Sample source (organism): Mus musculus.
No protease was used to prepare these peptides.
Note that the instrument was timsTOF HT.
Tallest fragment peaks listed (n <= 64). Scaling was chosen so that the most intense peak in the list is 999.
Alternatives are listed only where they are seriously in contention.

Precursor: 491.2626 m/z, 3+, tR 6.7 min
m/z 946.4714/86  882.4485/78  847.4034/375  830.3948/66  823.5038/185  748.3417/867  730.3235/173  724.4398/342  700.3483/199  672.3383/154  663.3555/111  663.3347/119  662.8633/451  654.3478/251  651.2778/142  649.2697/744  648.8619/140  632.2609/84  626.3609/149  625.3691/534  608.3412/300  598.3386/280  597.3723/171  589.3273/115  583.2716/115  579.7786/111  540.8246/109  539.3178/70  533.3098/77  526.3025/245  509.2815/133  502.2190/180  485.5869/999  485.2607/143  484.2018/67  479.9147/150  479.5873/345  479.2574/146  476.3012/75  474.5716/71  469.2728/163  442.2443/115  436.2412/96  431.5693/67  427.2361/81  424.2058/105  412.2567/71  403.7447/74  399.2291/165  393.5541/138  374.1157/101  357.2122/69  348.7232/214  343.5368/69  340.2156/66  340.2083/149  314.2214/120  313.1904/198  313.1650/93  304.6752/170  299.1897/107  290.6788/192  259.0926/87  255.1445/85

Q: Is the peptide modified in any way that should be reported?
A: The answer is no.

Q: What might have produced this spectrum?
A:
1. KGKPDVVVKEDEE: 99%

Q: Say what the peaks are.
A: [(255.14, "b5-NH3++"), (259.09, "y2-H2O"), (304.68, "b6-NH3++"), (313.19, "b6++"), (314.22, "b3"), (357.21, "VKE internal"), (374.12, "y3-H2O"), (403.74, "b8-NH3++"), (412.26, "b8++"), (424.21, "y7++"), (476.30, "b9++"), (485.26, "precursor-H2O+++"), (485.59, "precursor-NH3+++"), (502.22, "KEDE internal"), (509.28, "b5-NH3"), (526.30, "b5"), (540.82, "b10++"), (579.78, "y10++"), (589.33, "b11-H2O++"), (597.37, "a6"), (598.34, "b11++"), (608.34, "b6-NH3"), (625.37, "b6"), (649.27, "y5"), (654.35, "b12-NH3++"), (662.86, "b12++"), (663.33, "y12-H2O++"), (672.34, "y12++"), (724.44, "b7"), (730.32, "y6-H2O"), (748.34, "y6"), (823.50, "b8"), (847.40, "y7"), (946.47, "y8")]

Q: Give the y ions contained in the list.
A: y5, y6, y7, y8, y10 and y12.

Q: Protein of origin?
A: Acetyl-CoA acetyltransferase, mitochondrial (Acat1, Q8QZT1), residues 240 to 252.